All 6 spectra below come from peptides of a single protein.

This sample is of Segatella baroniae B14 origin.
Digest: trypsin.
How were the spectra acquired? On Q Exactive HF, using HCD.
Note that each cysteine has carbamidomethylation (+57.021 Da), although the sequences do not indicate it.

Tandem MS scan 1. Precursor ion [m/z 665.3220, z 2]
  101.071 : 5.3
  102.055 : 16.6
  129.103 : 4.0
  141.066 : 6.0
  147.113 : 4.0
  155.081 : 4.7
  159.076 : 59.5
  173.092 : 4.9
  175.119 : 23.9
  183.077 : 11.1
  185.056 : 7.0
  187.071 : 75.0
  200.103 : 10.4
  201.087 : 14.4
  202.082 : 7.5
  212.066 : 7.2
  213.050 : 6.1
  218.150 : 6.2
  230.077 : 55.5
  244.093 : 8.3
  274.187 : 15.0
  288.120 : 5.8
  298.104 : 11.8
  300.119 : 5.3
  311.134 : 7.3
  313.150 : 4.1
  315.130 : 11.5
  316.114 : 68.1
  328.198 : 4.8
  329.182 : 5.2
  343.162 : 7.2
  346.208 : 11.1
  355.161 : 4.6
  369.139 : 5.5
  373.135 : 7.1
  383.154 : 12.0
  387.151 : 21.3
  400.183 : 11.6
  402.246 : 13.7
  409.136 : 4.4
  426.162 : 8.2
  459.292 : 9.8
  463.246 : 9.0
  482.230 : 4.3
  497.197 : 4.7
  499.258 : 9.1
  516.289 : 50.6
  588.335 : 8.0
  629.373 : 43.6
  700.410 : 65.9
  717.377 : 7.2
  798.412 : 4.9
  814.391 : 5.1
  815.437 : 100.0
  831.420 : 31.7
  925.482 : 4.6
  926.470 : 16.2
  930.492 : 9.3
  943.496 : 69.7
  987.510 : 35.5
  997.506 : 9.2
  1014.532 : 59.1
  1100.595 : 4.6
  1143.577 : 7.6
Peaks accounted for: 175.119 [y1 +R]; 274.187 [y2 +V]; 402.246 [y3 +Q]; 516.289 [y4 +N]; 629.373 [y5 +L]; 700.410 [y6 +A]; 815.437 [y7 +D]; 943.496 [y8 +Q]; 1014.532 [y9 +A]; 1143.577 [y10 +E]; 187.071 [b2 +DA]; 316.114 [b3 +E]; 387.151 [b4 +A]; 499.258 [y4-NH3]; 798.412 [y7-NH3]; 925.482 [y8-H2O]; 926.470 [y8-NH3]; 463.246 [y8-H2O++]; 997.506 [y9-NH3]; 298.104 [b3-H2O]; 369.139 [b4-H2O]; 497.197 [b5-H2O]; 159.076 [a2]; 288.120 [a3]; 173.092 [int. AE-CO]; 183.077 [int. AE-H2O]; 200.103 [int. AQ]; 201.087 [int. AE]; 244.093 [int. QD]; 315.130 [int. AQD]; 101.071 [imm(Q)]; 102.055 [imm(E)]
Rank 1: DAEAQDALNQVR (very high, 99%)
Probably co-isolated: DNLGVNEEIQAK [z=2] - 147.113 [y1]; 218.150 [y2]; 230.077 [b2]; 343.162 [b3]; 346.208 [y3]; 400.183 [b4]; 459.292 [y4]; 588.335 [y5]; 717.377 [y6]; 831.420 [y7]; 930.492 [y8]; 987.510 [y9]; 1100.595 [y10]

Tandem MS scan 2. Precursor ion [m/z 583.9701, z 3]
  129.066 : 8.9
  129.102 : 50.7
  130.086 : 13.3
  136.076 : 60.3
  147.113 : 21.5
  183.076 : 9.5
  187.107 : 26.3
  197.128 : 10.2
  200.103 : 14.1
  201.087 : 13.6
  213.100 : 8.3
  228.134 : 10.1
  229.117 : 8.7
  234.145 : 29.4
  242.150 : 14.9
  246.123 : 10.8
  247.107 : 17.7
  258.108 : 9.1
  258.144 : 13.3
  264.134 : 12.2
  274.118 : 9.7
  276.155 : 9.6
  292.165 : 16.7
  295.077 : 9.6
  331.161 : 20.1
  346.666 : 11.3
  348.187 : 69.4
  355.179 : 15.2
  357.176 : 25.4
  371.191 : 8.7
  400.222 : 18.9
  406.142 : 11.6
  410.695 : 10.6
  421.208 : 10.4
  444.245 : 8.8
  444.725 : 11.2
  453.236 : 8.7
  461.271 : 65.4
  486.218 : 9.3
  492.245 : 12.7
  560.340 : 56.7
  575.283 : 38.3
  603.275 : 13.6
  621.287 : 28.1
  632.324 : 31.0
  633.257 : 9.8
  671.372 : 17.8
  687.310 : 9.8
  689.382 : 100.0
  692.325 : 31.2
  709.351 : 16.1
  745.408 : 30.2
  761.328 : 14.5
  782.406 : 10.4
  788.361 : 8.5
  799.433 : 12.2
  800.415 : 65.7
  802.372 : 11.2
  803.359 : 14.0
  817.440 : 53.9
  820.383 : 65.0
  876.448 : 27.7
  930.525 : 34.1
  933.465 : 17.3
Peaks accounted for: 147.113 [y1 +K]; 234.145 [y2 +S]; 348.187 [y3 +N]; 461.271 [y4 +I]; 560.340 [y5 +V]; 689.382 [y6 +E]; 817.440 [y7 +Q]; 930.525 [y8 +L]; 292.165 [b2 +YK]; 421.208 [b3 +E]; 492.245 [b4 +A]; 621.287 [b5 +E]; 692.325 [b6 +A]; 346.666 [b6++]; 820.383 [b7 +Q]; 410.695 [b7++]; 933.465 [b8 +L]; 129.102 [y1-H2O]; 130.086 [y1-NH3]; 331.161 [y3-NH3]; 444.245 [y4-NH3]; 671.372 [y6-H2O]; 799.433 [y7-H2O]; 800.415 [y7-NH3]; 400.222 [y7-H2O++]; 603.275 [b5-H2O]; 802.372 [b7-H2O]; 803.359 [b7-NH3]; 183.076 [int. EA-H2O]; 200.103 [int. AQ]; 201.087 [int. EA]; 228.134 [int. IN]; 229.117 [int. EV]; 242.150 [int. QL]; 258.108 [int. QE]; 258.144 [int. KE]; 357.176 [int. QEV]; 371.191 [int. LQE]; 136.076 [imm(Y)]
Rank 1: YKEAEAQLQEVINSK (very high, 99%)

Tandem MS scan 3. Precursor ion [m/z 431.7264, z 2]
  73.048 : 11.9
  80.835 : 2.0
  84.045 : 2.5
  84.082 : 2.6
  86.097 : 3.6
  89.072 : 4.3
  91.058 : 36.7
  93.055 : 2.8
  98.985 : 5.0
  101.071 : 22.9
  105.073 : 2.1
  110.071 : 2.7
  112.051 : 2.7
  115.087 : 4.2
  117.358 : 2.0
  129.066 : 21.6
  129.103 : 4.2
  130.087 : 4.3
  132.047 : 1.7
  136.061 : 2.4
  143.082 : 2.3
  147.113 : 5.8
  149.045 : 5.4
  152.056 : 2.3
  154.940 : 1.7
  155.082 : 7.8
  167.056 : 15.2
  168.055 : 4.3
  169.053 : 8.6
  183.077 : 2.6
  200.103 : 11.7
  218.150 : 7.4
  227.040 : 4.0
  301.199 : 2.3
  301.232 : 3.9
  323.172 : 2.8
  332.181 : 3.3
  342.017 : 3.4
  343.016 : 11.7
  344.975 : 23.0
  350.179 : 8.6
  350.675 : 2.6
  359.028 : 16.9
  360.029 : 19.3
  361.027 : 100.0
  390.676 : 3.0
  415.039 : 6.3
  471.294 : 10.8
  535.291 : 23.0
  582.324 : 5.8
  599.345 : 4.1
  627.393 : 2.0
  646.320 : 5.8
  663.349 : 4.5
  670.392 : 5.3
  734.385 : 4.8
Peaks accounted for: 147.113 [y1 +K]; 218.150 [y2 +A]; 535.291 [y5 +GM[Oxidation]L]; 663.349 [y6 +Q]; 332.181 [y6++]; 734.385 [y7 +A]; 129.066 [b2 +GA]; 200.103 [b3 +A]; 129.103 [y1-H2O]; 130.087 [y1-NH3]; 471.294 [y5-CH4SO]; 646.320 [y6-NH3]; 670.392 [y7-CH4SO]; 101.071 [a2]; 84.045 [imm(Q-NH3)]; 84.082 [imm(K-NH3)]; 86.097 [imm(L/I)]
Rank 1: GAAQGM[Oxidation]LAK (very high, 99%)

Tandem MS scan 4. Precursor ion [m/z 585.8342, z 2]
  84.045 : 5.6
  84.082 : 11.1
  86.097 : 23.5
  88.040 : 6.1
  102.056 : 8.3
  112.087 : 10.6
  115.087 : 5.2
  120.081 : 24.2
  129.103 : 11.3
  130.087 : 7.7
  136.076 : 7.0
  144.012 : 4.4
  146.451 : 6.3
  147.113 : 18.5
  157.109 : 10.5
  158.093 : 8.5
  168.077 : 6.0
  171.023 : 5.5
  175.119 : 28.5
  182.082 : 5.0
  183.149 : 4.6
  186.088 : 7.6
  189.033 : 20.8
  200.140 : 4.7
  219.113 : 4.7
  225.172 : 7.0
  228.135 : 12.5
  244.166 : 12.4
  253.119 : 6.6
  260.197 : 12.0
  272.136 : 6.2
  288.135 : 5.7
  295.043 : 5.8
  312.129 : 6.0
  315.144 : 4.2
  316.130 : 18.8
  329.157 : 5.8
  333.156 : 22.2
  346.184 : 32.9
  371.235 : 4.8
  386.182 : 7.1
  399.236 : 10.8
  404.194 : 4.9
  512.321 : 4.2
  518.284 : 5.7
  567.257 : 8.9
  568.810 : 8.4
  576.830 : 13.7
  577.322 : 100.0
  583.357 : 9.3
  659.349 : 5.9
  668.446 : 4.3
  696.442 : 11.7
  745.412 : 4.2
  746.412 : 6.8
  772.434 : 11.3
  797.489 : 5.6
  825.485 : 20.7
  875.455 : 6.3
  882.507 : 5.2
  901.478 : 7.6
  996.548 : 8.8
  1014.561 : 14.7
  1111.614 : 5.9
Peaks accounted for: 175.119 [y1 +R]; 346.184 [y3 +GN]; 659.349 [y6 +ALE]; 772.434 [y7 +L]; 901.478 [y8 +E]; 1014.561 [y9 +L]; 399.236 [b3 +RLE]; 512.321 [b4 +L]; 583.357 [b5 +A]; 696.442 [b6 +L]; 825.485 [b7 +E]; 882.507 [b8 +G]; 996.548 [b9 +N]; 157.109 [y1-H2O]; 158.093 [y1-NH3]; 272.136 [y2-NH3]; 329.157 [y3-NH3]; 668.446 [a6]; 797.489 [a7]; 576.830 [precursor-H2O++]; 577.322 [precursor-NH3++]; 84.045 [imm(E-H2O)]; 86.097 [imm(L/I)]; 102.056 [imm(E)]; 112.087 [imm(R-NH3)]
Rank 1: RLELALEGNR (very high, 99%)

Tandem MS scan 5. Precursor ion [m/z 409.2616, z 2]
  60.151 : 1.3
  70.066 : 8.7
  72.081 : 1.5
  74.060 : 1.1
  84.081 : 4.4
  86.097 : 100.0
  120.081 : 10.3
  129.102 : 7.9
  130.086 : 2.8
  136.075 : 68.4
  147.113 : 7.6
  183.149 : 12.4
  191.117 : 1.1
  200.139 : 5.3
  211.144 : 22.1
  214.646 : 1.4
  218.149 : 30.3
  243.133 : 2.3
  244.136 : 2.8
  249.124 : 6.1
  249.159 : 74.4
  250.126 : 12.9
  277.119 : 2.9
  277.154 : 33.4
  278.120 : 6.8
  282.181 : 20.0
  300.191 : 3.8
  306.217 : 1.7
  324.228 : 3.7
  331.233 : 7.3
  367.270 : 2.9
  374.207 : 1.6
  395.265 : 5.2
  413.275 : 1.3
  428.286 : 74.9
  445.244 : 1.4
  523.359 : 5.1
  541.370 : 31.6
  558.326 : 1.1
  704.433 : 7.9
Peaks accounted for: 147.113 [y1 +K]; 218.149 [y2 +A]; 331.233 [y3 +L]; 428.286 [y4 +P]; 214.646 [y4++]; 541.370 [y5 +I]; 704.433 [y6 +Y]; 277.154 [b2 +LY]; 129.102 [y1-H2O]; 130.086 [y1-NH3]; 200.139 [y2-H2O]; 249.159 [a2]; 183.149 [int. IP-CO]; 211.144 [int. IP]; 282.181 [int. PLA]; 324.228 [int. IPL]; 374.207 [int. YIP]; 395.265 [int. IPLA]; 70.066 [imm(P)]; 84.081 [imm(K-NH3)]; 86.097 [imm(L/I)]; 136.075 [imm(Y)]
Rank 1: LYIPLAK (very high, 99%)

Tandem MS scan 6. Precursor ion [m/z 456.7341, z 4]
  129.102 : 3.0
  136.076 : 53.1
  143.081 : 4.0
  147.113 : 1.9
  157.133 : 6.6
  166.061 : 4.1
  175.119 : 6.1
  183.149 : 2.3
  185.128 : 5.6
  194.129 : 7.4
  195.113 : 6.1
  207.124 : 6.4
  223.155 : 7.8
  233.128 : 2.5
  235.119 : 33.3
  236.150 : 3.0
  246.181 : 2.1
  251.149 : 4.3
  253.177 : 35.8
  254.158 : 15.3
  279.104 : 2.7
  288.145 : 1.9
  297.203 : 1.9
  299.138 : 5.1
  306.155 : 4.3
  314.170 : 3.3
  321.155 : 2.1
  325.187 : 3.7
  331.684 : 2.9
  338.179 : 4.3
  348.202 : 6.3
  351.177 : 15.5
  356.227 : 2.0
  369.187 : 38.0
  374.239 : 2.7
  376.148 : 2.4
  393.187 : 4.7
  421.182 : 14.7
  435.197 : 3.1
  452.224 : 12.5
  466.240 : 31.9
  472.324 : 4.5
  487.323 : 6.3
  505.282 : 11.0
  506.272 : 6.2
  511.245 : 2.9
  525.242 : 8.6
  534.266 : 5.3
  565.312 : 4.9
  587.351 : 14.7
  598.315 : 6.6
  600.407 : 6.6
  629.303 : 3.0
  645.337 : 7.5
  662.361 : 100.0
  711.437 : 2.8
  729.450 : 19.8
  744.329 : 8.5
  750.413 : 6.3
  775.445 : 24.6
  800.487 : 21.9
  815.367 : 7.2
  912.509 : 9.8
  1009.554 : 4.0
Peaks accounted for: 175.119 [y1 +R]; 338.179 [y2 +Y]; 452.224 [y3 +N]; 565.312 [y4 +L]; 662.361 [y5 +P]; 331.684 [y5++]; 775.445 [y6 +I]; 912.509 [y7 +H]; 1009.554 [y8 +P]; 505.282 [y8++]; 598.315 [y10++ +DA]; 254.158 [b2 +RP]; 369.187 [b3 +D]; 466.240 [b4 +P]; 629.303 [b5 +Y]; 744.329 [b6 +D]; 815.367 [b7 +A]; 525.242 [b9++ +PH]; 321.155 [y2-NH3]; 435.197 [y3-NH3]; 645.337 [y5-NH3]; 236.150 [b2-H2O]; 351.177 [b3-H2O]; 207.124 [int. PH-CO]; 223.155 [int. HI-CO]; 235.119 [int. PH]; 251.149 [int. HI]; 306.155 [int. APH]; 325.187 [int. PLN]; 348.202 [int. PHI]; 376.148 [int. DPY]; 421.182 [int. DAPH]; 136.076 [imm(Y)]
Rank 1: RPDPYDAPHIPLNYR (very high, 99%)
Probably co-isolated: IAEILQVK [z=2] - 147.113 [y1]; 185.128 [b2]; 246.181 [y2]; 314.170 [b3]; 374.239 [y3]; 487.323 [y4]; 600.407 [y5]; 729.450 [y6]; 800.487 [y7]

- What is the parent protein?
  SusD/RagB family protein (PBR_0284, D8DV05).

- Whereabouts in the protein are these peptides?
  GAAQGMLAK (229-237), YKEAEAQLQEVINSK (245-259), LYIPLAK (373-379), RPDPYDAPHIPLNYR (380-394), DAEAQDALNQVR (415-426), RLELALEGNR (450-459).

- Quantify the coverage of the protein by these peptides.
  Residue count: 68 covered of 541 total (13%).